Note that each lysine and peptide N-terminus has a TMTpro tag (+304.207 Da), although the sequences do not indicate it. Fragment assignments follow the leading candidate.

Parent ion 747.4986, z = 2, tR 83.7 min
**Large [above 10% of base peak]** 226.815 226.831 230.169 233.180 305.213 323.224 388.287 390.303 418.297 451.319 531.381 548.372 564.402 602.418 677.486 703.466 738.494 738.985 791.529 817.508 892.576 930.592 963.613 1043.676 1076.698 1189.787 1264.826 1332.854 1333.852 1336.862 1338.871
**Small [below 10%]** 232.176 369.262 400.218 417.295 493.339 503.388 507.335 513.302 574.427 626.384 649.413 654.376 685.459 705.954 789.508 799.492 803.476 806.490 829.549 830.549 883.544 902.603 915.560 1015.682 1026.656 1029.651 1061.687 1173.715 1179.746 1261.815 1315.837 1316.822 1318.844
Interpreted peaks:
- 451.319: y1 +K
- 564.402: y2 +L
- 677.486: y3 +L
- 791.529: y4 +N
- 892.576: y5 +T
- 963.613: y6 +A
- 1076.698: y7 +L
- 418.297: b1 +L
- 531.381: b2 +L
- 602.418: b3 +A
- 703.466: b4 +T
- 817.508: b5 +N
- 930.592: b6 +L
- 1043.676: b7 +L
- 685.459: b4-H2O
- 799.492: b5-H2O
- 1026.656: b7-NH3
- 390.303: a1
- 503.388: a2
- 574.427: a3
- 789.508: a5
- 902.603: a6
- 1015.682: a7
- 738.494: p-H2O++
- 738.985: p-NH3++
- 400.218: int. LATN
- 305.213: tag ion
Matches: {"LLATNLLK": "firm"}
Modifications: only the fixed ones; Elemental formula: C57[13C]14H126N12[15N]4O17; Bond coverage: 7 of 7; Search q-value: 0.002; Source protein: Arginine--tRNA ligase (argS, Q6MLI2); Location: 9-16; Taxon: Bdellovibrio bacteriovorus; Measured neutral mass: 1492.983 Da; Order taken from the database: none

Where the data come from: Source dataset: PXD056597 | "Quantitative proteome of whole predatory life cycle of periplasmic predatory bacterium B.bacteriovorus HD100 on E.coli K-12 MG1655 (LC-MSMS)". Material from Bdellovibrio bacteriovorus HD100 was analysed. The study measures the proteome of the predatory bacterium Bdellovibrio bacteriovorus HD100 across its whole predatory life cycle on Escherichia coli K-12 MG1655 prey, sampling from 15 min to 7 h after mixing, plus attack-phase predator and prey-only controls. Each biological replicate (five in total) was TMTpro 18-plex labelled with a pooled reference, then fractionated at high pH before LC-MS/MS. Sample details: strain: HD100 and K-12 MG1655; material: cell pellet; genotype: wild type; medium: Ca/HEPES buffer. Digestion of the proteins employed trypsin. Acquired on Orbitrap Fusion Lumos.